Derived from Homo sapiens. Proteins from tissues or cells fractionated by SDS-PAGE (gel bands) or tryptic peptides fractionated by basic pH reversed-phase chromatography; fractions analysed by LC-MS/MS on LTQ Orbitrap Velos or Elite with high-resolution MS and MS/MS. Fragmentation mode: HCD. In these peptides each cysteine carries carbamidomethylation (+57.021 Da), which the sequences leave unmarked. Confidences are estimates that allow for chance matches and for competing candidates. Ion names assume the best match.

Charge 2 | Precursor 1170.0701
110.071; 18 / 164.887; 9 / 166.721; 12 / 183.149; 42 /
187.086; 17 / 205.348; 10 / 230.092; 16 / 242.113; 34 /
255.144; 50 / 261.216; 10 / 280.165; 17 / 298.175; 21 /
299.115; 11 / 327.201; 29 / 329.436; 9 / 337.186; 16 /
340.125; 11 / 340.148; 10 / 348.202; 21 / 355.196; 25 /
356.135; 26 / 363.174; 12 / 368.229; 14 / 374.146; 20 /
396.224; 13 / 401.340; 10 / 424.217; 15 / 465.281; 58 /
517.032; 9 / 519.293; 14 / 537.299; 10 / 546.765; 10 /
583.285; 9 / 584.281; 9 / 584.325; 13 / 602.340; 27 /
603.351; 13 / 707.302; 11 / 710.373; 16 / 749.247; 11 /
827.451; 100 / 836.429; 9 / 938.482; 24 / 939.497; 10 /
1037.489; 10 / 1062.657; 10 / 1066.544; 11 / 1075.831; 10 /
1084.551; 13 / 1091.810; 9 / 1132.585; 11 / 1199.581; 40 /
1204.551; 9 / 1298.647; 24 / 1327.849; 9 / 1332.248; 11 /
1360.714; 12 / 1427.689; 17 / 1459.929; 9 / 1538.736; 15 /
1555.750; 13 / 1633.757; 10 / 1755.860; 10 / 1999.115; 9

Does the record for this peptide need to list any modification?
Yes, it carries carbamylation on the N-terminus.

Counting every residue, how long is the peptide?
Residue count: 20.

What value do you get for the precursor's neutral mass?
The neutral mass is 2338.126 Da, from (m/z − 1.00728) × 2.

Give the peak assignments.
255.144 y2 | 368.229 y3 | 465.281 y4 | 602.340 y5 | 827.451 y7 | 1084.551 y9 | 1199.581 y10 | 1298.647 y11 | 1427.689 y12 | 1555.750 y13 | 1755.860 y15 | 230.092 b1 | 374.146 b3 | 584.281 b5 | 938.482 y8-NH3 | 1066.544 y9-H2O | 299.115 b2-H2O | 356.135 b3-H2O | 242.113 int(SGP) | 280.165 int(PLS-H2O) | 298.175 int(PLS) | 348.202 int(HPL) | 355.196 int(SGPL) | 363.174 int(PQH) | 710.373 int(PQHPLH) | 110.071 imm H

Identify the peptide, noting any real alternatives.
1. [Carbamyl]-WSGPLSLQEVDEQPQHPLHV [high, 99%]